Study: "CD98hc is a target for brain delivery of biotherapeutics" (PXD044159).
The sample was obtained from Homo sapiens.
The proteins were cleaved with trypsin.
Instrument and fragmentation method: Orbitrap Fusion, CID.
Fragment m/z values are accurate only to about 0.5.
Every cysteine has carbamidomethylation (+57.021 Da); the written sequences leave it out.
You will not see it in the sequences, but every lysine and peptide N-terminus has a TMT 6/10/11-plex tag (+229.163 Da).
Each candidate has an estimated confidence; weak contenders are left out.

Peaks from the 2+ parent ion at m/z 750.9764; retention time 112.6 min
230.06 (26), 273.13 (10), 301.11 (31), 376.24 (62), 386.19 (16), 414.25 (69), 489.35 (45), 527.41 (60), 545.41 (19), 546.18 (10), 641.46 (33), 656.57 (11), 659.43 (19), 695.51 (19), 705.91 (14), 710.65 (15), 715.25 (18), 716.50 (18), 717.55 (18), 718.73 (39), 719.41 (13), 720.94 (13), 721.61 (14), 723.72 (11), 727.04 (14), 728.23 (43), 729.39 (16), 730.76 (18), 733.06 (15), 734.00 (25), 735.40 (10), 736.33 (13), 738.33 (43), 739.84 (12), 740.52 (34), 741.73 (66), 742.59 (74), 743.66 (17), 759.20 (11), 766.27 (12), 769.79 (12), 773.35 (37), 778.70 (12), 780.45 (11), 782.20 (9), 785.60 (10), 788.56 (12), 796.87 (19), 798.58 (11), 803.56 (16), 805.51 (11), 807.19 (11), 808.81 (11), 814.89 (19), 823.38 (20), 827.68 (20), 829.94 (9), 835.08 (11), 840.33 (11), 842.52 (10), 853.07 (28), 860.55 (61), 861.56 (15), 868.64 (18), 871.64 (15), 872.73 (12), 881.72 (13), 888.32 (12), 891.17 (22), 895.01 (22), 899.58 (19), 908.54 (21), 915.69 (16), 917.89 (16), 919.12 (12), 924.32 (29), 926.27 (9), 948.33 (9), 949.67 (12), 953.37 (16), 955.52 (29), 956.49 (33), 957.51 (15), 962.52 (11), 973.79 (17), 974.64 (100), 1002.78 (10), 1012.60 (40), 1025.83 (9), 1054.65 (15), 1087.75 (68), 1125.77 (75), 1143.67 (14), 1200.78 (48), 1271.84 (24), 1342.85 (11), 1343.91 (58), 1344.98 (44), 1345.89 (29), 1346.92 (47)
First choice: ALLNSGGGIIK
How sure: firm, 99%
Elemental formula: C62[13C]8H123N15[15N]2O18 | Calculated monoisotopic mass: 1499.9441 Da | Mass error: -3.9 ppm | Matched intensity: 38% | Bonds covered: 10 of 10 | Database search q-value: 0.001 | From protein: Schlafen family member 5 (SLFN5, Q08AF3) | Neutral mass: 1499.938 Da
Annotation: 376.24 y1, 489.35 y2, 659.43 y4, 716.50 y5, 773.35 y6, 860.55 y7, 974.64 y8, 1087.75 y9, 1200.78 y10, 301.11 b1, 414.25 b2, 527.41 b3, 641.46 b4, 785.60 b6, 842.52 b7, 899.58 b8, 1012.60 b9, 1125.77 b10, 273.13 a1, 741.73 prec-H2O 2+, 861.56 y7 13C